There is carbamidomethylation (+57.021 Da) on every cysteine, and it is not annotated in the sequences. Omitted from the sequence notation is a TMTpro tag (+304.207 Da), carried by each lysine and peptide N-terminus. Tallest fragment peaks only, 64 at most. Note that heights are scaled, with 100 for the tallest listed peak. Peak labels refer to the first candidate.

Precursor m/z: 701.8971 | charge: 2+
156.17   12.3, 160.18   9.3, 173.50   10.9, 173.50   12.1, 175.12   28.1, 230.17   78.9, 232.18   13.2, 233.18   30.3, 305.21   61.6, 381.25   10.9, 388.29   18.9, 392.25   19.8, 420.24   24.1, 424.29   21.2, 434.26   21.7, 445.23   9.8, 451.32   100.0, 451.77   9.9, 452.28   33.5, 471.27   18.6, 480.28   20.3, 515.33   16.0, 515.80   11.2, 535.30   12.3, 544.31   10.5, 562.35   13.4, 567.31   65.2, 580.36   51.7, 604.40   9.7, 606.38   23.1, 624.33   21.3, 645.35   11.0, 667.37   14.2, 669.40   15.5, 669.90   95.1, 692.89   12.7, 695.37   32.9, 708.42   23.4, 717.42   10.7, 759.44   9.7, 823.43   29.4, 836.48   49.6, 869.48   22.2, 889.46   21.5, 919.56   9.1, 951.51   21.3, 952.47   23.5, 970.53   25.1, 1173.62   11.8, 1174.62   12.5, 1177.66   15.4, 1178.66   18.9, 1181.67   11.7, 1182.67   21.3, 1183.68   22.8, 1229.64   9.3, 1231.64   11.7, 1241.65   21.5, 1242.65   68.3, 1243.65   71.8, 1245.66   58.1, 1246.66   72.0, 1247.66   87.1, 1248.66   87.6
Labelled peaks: 451.32 is y1+; 567.31 is b2+; 305.21 is whole tag; 580.36 is y2+; 836.48 is y5+; 452.28 is b1+; 695.37 is b4+; 823.43 is b5+; 952.47 is b6+; 708.42 is y3+; 624.33 is b3+; 951.51 is y6+; 424.29 is a1+; 667.37 is a4+; 562.35 is y2-H2O+; 692.89 is precursor-H2O++
Proposed sequence: FDGAQEK
Certainty: 0.99
Modified residues: only the fixed ones; Elemental formula: C50[13C]14H101N11[15N]4O19; Share of listed intensity explained: 31%; Protein match: Protein unc-13 homolog A (Unc13a, Q62768); Residues: 13-19; Species: Rattus norvegicus; Observed mass: 1401.780 Da

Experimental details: Organism of origin: Rattus norvegicus. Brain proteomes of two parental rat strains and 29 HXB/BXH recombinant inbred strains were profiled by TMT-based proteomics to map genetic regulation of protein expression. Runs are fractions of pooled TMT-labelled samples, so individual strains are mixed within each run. Sample details: material: whole brain. enzyme=trypsin. The instrument in this experiment was Orbitrap Fusion; ions were fragmented by HCD.